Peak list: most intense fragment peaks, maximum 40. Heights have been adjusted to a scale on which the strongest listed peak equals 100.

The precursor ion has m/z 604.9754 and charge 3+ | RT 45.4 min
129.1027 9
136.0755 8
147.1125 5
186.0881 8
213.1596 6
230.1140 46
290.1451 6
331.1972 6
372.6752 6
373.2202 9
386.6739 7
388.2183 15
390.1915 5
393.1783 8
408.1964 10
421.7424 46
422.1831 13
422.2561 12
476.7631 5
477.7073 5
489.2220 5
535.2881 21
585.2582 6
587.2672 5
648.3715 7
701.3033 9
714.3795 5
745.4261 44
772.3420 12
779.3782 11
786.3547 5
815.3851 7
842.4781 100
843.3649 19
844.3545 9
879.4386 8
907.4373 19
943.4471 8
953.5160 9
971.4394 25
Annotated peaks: y1-H2O (129.1027) | y1 (147.1125) | b2 (186.0881) | y3 (331.1972) | y7^2 (373.2202) | b7^2 (386.6739) | y4 (388.2183) | y8^2 (421.7424) | y9-H2O^2 (476.7631) | b9-NH3^2 (477.7073) | b4 (489.2220) | y5 (535.2881) | y6 (648.3715) | b6 (701.3033) | y7 (745.4261) | b7 (772.3420) | b8-CH4SO (779.3782) | y8 (842.4781) | b9-CH4SO (907.4373) | a9 (943.4471) | y9-NH3 (953.5160) | b9 (971.4394)
Call: GQM[Oxidation]RPDAAQPPIFGPSK
Probability correct: 99%
Alternative assignments: none found
Molecular formula: C79H125N23O24S
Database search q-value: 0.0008
Protein match: Fumarylacetoacetase isoform X1 (fah, A0AC58FY41)
Location: 179-195
Protein's organism: Danio rerio
Measured neutral mass: 1811.904 Da
Order taken from the database: G1-Q2, M3-R4, P5-D6, A8-Q9, P15-S16

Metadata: Taxon: Danio rerio. Zebrafish carrying CRISPR knockout alleles of naa80, the actin N-terminal acetyltransferase, were used to test whether Naa80 acetylates actins in vivo. Skeletal muscle, heart and gut from wild-type, heterozygous and homozygous (two allele) adult fish were analysed by shotgun proteomics to read actin N-terminal acetylation status. The sample: material: gut; genotype: wild type. Protease used: trypsin. Mass spectrometer: Orbitrap Exploris 480. Fragmentation method: HCD.